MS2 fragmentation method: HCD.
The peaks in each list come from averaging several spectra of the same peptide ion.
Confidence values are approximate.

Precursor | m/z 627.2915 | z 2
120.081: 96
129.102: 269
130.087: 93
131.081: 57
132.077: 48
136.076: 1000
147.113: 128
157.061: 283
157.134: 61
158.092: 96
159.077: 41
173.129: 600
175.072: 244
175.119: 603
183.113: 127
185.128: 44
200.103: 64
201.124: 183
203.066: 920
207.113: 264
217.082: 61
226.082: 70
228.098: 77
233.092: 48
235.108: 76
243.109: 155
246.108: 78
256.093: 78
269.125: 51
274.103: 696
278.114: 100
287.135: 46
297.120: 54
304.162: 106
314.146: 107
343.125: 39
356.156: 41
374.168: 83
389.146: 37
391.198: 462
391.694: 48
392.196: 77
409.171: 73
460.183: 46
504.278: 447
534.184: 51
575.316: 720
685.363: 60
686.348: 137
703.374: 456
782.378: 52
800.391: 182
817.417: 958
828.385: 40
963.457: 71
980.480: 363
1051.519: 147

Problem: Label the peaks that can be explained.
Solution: 175.119: y1, 304.162: y2, 391.198: y3, 504.278: y4, 575.316: y5, 703.374: y6, 817.417: y7, 980.480: y8, 1051.519: y9, 203.066: b2, 274.103: b3, 158.092: y1-NH3, 287.135: y2-NH3, 374.168: y3-NH3, 685.363: y6-H2O, 686.348: y6-NH3, 800.391: y7-NH3, 963.457: y8-NH3, 256.093: b3-H2O, 534.184: b5-NH3, 175.072: a2, 246.108: a3, 157.134: AL-CO internal, 173.129: LS-CO internal, 183.113: LS-H2O internal, 185.128: AL internal, 200.103: QA internal, 201.124: LS internal, 207.113: AY-CO internal, 217.082: SE internal, 235.108: AY internal, 243.109: NQ internal, 278.114: YN internal, 314.146: NQA internal, 136.076: immonium Y, 392.196: y3 isotope

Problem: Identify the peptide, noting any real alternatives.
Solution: SDAYNQALSER
Confidence in the match: almost certain, 99%

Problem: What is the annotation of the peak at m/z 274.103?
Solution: Peak m/z 274.103 -> b3: the first 3 residues (SDA), charge 1+.

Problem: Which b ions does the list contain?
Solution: b2 and b3.